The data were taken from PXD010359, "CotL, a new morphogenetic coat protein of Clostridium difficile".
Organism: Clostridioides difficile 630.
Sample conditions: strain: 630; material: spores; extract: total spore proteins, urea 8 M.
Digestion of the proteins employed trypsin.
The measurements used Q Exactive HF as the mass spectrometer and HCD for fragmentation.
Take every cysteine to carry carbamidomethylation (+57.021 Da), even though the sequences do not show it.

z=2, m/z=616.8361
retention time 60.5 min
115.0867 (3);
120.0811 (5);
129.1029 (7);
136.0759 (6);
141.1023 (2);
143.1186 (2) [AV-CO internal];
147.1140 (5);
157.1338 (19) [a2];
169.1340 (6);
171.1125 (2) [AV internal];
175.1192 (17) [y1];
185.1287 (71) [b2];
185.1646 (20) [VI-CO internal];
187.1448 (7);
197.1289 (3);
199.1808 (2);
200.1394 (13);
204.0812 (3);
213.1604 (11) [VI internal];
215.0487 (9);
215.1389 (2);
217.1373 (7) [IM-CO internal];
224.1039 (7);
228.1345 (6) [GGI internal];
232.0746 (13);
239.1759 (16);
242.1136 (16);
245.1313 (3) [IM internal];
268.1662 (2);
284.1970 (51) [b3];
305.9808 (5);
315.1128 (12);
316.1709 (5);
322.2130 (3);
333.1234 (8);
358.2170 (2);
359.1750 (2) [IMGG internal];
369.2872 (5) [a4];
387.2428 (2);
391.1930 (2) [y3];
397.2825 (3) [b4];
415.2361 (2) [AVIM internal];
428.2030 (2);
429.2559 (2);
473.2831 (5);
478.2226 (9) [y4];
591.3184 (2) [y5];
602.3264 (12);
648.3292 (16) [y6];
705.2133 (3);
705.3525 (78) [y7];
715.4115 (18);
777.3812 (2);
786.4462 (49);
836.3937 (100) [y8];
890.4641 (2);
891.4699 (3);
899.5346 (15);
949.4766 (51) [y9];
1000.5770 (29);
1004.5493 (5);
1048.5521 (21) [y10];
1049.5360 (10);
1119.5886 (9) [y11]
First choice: IAVIMGGISSER
Reliability: 0.99
Mods: none
Formula: C52H93N15O17S
Monoisotopic mass: 1231.6595 Da
Precursor error: -1.5 ppm
Bonds covered: 10 of 11
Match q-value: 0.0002
Organism: Clostridioides difficile